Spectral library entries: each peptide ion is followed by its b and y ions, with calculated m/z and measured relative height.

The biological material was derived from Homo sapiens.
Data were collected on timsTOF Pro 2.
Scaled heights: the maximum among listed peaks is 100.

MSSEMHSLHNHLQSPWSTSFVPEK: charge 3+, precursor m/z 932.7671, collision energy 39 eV
> 373.208  100% (y3)
> 435.154  41% (b4)
> 566.195  43% (b5)
> 703.254  38% (b6)
> 766.840  32% (b13++)
> 807.425  30% (y7)
> 810.356  39% (b14++)
> 821.915  42% (y14++)
> 1089.478  32% (b19++)
> 1177.589  28% (y10)
> 1181.573  32% (y20++)
> 1264.621  17% (y11)

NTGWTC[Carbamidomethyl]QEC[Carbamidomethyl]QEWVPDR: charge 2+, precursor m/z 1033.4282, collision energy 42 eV
> 387.199  100% (y3)
> 486.267  95% (y4)
> 672.346  81% (y5)
> 848.336  68% (b7)
> 929.448  72% (y7)
> 977.378  90% (b8)
> 1679.658  22% (b13)

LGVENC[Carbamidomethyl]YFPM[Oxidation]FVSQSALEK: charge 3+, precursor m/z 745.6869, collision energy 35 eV
> 276.155  100% (y2)
> 547.309  63% (y5)
> 626.816  72% (y11++)
> 673.297  80% (b6)
> 762.399  57% (y7)
> 836.361  84% (b7)
> 861.468  54% (y8)
> 983.429  51% (b8)
> 983.440  12% (y16++)
> 1008.536  65% (y9)
> 1227.517  23% (b10)

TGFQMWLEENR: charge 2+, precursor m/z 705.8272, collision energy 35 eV
> 289.162  29% (y2)
> 306.145  42% (b3)
> 418.204  27% (y3)
> 434.203  24% (b4)
> 547.247  70% (y4)
> 565.244  23% (b5)
> 660.331  35% (y5)
> 751.323  42% (b6)
> 846.410  100% (y6)
> 864.407  12% (b7)
> 977.451  32% (y7)
> 993.450  19% (b8)
> 1105.510  15% (y8)
> 1252.578  16% (y9)

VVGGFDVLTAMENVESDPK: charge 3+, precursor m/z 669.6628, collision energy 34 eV
> 244.166  85% (y2)
> 446.225  52% (y4)
> 560.253  39% (y10++)
> 575.267  47% (y5)
> 575.282  65% (b6)
> 674.336  58% (y6)
> 674.351  100% (b7)
> 787.435  58% (b8)
> 788.378  49% (y7)
> 876.411  38% (y16++)
> 888.483  44% (b9)
> 917.421  57% (y8)
> 959.520  44% (b10)
> 1048.462  36% (y9)
> 1119.499  87% (y10)
> 1219.603  63% (b12)

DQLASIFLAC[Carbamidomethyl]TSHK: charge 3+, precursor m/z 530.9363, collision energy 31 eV
> 244.093  38% (b2)
> 357.177  96% (b3)
> 371.204  49% (y3)
> 472.251  53% (y4)
> 482.239  65% (y8++)
> 582.298  52% (y10++)
> 632.282  49% (y5)
> 703.319  100% (y6)
> 816.403  32% (y7)
> 963.472  33% (y8)

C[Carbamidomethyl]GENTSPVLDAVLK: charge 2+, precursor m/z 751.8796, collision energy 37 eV
> 218.059  40% (b2)
> 260.197  58% (y2)
> 347.102  100% (b3)
> 359.265  34% (y3)
> 430.302  51% (y4)
> 461.145  51% (b4)
> 545.329  34% (y5)
> 562.193  52% (b5)
> 649.225  89% (b6)
> 658.413  46% (y6)
> 757.482  47% (y7)
> 845.346  34% (b8)
> 854.535  37% (y8)
> 941.567  52% (y9)
> 958.430  16% (b9)
> 1042.614  59% (y10)
> 1073.457  21% (b10)
> 1156.657  29% (y11)
> 1356.646  22% (b13)

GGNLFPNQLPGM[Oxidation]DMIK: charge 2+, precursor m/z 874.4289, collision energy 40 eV
> 342.177  77% (b4)
> 489.246  63% (b5)
> 700.341  95% (b7)
> 807.374  66% (y7)
> 828.400  35% (b8)
> 920.458  68% (y8)
> 941.484  76% (b9)
> 1242.594  86% (b12)
> 1259.612  100% (y11)

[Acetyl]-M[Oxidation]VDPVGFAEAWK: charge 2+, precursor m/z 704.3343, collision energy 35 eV
> 333.192  44% (y2)
> 404.149  46% (b3)
> 533.272  38% (y4)
> 600.270  37% (b5)
> 604.309  44% (y5)
> 657.291  52% (b6)
> 751.377  54% (y6)
> 808.399  54% (y7)
> 907.467  41% (y8)
> 1004.520  100% (y9)
> 1119.547  57% (y10)
> 1218.615  38% (y11)

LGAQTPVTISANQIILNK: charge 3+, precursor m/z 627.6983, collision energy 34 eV
> 261.156  28% (y2)
> 374.240  41% (y3)
> 421.758  49% (y7++)
> 471.256  59% (b5)
> 487.324  50% (y4)
> 557.335  65% (y10++)
> 568.309  72% (b6)
> 600.408  48% (y5)
> 667.377  100% (b7)
> 705.919  78% (y13++)
> 728.466  89% (y6)
> 768.425  78% (b8)
> 842.509  38% (y7)
> 881.509  36% (b9)
> 913.547  89% (y8)
> 1000.579  65% (y9)
> 1410.832  48% (y13)

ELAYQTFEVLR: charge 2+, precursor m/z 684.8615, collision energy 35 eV
> 243.134  48% (b2)
> 288.203  52% (y2)
> 314.171  31% (b3)
> 387.271  35% (y3)
> 477.234  46% (b4)
> 516.314  28% (y4)
> 605.293  37% (b5)
> 663.382  43% (y5)
> 706.341  33% (b6)
> 764.430  100% (y6)
> 892.489  36% (y7)
> 982.452  28% (b8)
> 1055.552  81% (y8)
> 1126.589  38% (y9)